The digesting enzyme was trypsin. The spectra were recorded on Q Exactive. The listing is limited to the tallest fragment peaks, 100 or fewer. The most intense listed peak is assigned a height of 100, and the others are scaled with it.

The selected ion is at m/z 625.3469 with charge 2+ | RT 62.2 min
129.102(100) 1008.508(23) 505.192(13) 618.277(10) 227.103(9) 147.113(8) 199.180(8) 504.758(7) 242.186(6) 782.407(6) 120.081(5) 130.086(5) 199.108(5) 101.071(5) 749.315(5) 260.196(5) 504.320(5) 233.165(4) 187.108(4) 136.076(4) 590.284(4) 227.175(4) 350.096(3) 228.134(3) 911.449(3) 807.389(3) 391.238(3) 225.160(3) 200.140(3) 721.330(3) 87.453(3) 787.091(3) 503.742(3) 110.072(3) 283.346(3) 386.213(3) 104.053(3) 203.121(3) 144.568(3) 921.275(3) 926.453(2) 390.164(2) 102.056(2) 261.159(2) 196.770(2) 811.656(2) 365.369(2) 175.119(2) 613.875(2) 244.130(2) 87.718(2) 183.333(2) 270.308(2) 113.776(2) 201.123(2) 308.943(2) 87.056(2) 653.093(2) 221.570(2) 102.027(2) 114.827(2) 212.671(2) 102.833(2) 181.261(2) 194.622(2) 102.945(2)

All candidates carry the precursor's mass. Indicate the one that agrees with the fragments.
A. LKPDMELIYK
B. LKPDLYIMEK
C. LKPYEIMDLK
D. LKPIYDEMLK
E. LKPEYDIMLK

LKPEYDIMLK, choice E. Matched b and y ions stand at 5 for A, 5 for B, 6 for C, 7 for D and 9 for E.

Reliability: near certain, 99%
Annotated peaks:
102.056,imm. E
104.053,imm. M
129.102,y1-H2O
130.086,y1-NH3
136.076,imm. Y
147.113,y1
225.160,b2-NH3
242.186,b2
260.196,y2
390.164,internal PEY
391.238,y3
504.320,y4
504.758,y8^2+
505.192,internal PEYD
618.277,internal PEYDI
749.315,internal PEYDIM
782.407,y6
911.449,y7
1008.508,y8